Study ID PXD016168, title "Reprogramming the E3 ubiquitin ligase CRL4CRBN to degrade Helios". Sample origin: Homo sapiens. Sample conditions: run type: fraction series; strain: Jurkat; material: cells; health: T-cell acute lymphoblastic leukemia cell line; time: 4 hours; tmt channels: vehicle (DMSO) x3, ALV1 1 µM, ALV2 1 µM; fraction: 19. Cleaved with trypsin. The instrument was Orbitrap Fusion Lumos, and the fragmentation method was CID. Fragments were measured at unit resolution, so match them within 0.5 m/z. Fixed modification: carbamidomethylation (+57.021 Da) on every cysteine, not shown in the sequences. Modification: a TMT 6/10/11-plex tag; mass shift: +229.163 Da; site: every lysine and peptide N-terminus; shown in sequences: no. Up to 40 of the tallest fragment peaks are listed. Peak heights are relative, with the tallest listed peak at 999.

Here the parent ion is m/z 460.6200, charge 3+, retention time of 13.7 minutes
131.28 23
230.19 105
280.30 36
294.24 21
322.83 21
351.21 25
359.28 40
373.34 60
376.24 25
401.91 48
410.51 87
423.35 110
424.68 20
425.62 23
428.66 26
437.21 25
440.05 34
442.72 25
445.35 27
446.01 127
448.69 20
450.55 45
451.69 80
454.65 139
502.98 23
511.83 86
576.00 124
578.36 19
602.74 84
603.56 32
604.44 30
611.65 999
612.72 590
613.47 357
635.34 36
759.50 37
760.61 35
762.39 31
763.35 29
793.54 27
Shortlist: {"KGTGDSK": "strong"}
Elemental formula: C51[13C]12H109N12[15N]3O18
Error: -0.5 ppm
Intensity explained: 13%
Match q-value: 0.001
Protein match: E3 ubiquitin-protein ligase RBBP6 (RBBP6, Q7Z6E9)
Protein positions: 1524-1530
Stretches of unproven order: D5-S6
Fragment matches: 294.24 [b1(2+)], 322.83 [b2(2+)], 359.28 [y1-NH3], 373.34 [b3(2+)], 376.24 [y1], 401.91 [b4(2+)], 445.35 [y2-H2O], 454.65 [parent-H2O(3+)], 502.98 [b6(2+)], 578.36 [y3], 635.34 [y4], 793.54 [y6]